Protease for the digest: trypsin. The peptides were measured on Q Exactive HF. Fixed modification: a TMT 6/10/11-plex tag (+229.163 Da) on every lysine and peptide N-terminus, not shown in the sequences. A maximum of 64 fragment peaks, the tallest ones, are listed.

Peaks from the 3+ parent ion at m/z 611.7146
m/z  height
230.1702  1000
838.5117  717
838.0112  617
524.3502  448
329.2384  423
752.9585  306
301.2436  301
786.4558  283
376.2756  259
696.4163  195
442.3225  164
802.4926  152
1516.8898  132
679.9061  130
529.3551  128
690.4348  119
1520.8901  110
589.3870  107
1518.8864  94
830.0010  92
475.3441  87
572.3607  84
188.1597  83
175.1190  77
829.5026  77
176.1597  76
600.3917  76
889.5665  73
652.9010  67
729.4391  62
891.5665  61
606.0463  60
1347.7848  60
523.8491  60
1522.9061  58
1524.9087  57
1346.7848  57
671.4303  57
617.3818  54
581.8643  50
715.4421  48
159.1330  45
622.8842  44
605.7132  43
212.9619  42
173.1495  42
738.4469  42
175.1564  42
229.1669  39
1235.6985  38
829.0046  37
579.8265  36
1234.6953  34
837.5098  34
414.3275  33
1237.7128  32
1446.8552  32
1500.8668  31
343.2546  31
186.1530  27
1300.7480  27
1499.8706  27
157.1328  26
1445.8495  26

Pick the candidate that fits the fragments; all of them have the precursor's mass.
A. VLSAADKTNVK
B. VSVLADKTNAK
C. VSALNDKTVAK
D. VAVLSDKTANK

Answer A: VLSAADKTNVK.

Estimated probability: 0.99
Ions assigned:
230.1702  tag ion
301.2436  a1
329.2384  b1
376.2756  y1
414.3275  a2
442.3225  b2
475.3441  y2
524.3502  y5++
529.3551  b3
572.3607  b7++
581.8643  y6++
589.3870  y3
600.3917  b4
605.7132  parent-H2O+++
606.0463  parent-NH3+++
617.3818  y7++
622.8842  b8++
652.9010  y8++
671.4303  b5
679.9061  b9++
690.4348  y4
696.4163  y9++
729.4391  b10++
752.9585  y10++
786.4558  b6